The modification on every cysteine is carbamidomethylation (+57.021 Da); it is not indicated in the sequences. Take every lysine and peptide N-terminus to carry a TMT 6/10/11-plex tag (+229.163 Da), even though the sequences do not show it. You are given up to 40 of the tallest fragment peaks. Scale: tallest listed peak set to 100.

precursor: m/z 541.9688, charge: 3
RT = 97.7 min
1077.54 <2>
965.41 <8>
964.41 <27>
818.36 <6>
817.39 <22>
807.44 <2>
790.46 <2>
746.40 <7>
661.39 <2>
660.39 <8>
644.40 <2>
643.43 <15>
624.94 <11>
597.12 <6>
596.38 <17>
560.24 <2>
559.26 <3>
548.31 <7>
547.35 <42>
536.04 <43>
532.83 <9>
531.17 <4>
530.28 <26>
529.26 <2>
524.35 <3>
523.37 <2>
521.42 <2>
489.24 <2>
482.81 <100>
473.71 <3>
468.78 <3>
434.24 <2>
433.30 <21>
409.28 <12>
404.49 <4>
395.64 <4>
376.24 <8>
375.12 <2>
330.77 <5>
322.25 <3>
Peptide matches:
- GCLGEAFLNGK (confidence 99%)
Modified residues: only the fixed ones; Molecular formula: C66[13C]8H120N16[15N]2O20S; Intensity explained: 91%; Source protein: Laminin subunit alpha-1 (LAMA1, P25391); Protein positions: 2270-2280; Organism: Homo sapiens; Neutral mass: 1622.885 Da; Order taken from the database: G1-L3, G4-E5
Interpreted peaks:
1077.54 <2> b8
965.41 <8> b7+i
964.41 <27> b7
818.36 <6> b6+i
817.39 <22> b6
807.44 <2> y5
790.46 <2> n/a
746.40 <7> b5
661.39 <2> y4+i
660.39 <8> y4
644.40 <2> y4-NH3+i
643.43 <15> y4-NH3
624.94 <11> b10^2
597.12 <6> n/a
596.38 <17> b9^2
560.24 <2> n/a
559.26 <3> n/a
548.31 <7> y3+i
547.35 <42> y3
536.04 <43> parent-H2O^3
532.83 <9> y8^2
531.17 <4> n/a
530.28 <26> y3-NH3 or b8-H2O^2
529.26 <2> y3-H2O
524.35 <3> n/a
523.37 <2> n/a
521.42 <2> n/a
489.24 <2> n/a
482.81 <100> b7^2
473.71 <3> b7-H2O^2
468.78 <3> n/a
434.24 <2> y2+i
433.30 <21> y2
409.28 <12> b6^2
404.49 <4> y5^2
395.64 <4> n/a
376.24 <8> y1
375.12 <2> n/a
330.77 <5> y4^2
322.25 <3> n/a

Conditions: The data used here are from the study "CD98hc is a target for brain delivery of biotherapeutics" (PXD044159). Source organism: Homo sapiens. enzyme=trypsin. Instrument = Orbitrap Fusion; fragmentation = CID. Low-resolution MS/MS; allow 0.5 m/z on fragment masses.